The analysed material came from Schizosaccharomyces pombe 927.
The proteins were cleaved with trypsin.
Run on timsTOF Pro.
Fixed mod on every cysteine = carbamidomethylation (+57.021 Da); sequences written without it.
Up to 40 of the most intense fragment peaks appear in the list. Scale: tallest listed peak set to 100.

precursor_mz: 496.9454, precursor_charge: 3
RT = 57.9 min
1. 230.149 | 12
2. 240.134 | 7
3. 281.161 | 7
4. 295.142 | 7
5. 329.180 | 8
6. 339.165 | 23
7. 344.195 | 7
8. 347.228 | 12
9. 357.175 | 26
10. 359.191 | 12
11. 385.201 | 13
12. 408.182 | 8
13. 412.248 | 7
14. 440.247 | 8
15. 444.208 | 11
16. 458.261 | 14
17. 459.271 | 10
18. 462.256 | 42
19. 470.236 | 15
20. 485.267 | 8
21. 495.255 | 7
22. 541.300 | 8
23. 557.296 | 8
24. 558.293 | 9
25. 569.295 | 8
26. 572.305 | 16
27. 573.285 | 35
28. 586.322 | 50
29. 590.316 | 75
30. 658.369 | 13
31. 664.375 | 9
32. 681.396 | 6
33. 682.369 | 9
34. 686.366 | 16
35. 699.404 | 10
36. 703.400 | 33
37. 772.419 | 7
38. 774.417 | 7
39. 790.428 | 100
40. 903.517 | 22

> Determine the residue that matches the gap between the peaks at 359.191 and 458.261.
Taking the difference yields 99.070, in agreement with valine (V), residue mass 99.068.

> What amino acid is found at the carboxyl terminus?
K, lysine.

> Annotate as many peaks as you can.
347.23 y3 +ISK, 462.26 y4 +D, 590.32 y5 +Q, 703.40 y6 +L, 790.43 y7 +S, 903.52 y8 +L, 230.15 b2 +TK, 359.19 b3 +E, 458.26 b4 +V, 586.32 b5 +Q, 699.40 b6 +L, 572.31 y5-18, 573.29 y5-17, 686.37 y6-17, 772.42 y7-18, 440.25 b4-18, 569.30 b5-17, 681.40 b6-18, 682.37 b6-17, 329.18 int(QLS), 339.17 int(EVQ-18), 357.18 int(EVQ), 444.21 int(SLQD)

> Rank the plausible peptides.
TKEVQLSLQDISK, 99%

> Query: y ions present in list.
y3, y4, y5, y6, y7 and y8.